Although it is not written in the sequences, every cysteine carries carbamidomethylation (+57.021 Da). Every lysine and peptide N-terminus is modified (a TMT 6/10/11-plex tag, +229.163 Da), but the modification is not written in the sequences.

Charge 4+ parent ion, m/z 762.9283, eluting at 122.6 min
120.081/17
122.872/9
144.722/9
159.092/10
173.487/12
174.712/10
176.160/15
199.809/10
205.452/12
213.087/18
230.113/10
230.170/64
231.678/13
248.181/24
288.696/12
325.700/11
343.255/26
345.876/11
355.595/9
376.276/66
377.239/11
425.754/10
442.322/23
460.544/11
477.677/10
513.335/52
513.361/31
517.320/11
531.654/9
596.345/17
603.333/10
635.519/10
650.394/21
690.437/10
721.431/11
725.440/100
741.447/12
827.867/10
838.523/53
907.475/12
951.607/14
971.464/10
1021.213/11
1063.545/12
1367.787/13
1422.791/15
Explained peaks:
- y1, 376.276
- y2, 513.335
- y3, 650.394
- y3 2+, 325.700
- y4, 721.431
- y8 2+, 596.345
- b1, 343.255
- b2, 442.322
- b3, 513.361
- b5, 725.440
- b6, 838.523
- b7, 951.607
- internal PD, 213.087
- internal TQ, 230.113
- whole tag, 230.170
Proposed sequence: LVAPDLLEM(ox)SSLETITQQLAHHK (0.99)
Chemical formula: C129[13C]8H228N32[15N]2O41S | Calculated mass: 3047.6731 Da | Matched intensity: 59% | Bond coverage: 11 of 22 | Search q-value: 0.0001 | Source protein: Nesprin-1 (Syne1, Q6ZWR6) | Location: 3943-3965 | Taxon: Mus musculus | Precursor neutral mass: 3047.684 Da | Stretches of unproven order: P4-D5, E8-I15, T16-L19

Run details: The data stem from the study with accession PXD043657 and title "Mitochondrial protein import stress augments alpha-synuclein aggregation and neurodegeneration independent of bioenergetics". The analysed material came from Mus musculus. Mouse model of Parkinson disease expressing A53T alpha-synuclein was compared with the same model carrying a mild mitochondrial protein import clogger (Ant1 mutant). Detergent-insoluble fractions of spinal cord were analysed by TMT proteomics to find co-aggregating mitochondrial proteins. Experimental condition: material: spinal cord, Triton X-100 insoluble fraction; extract: 0.5% Triton X-100 insoluble fraction. The proteins had been digested by trypsin. Tandem mass spectra were obtained on Orbitrap Fusion Lumos.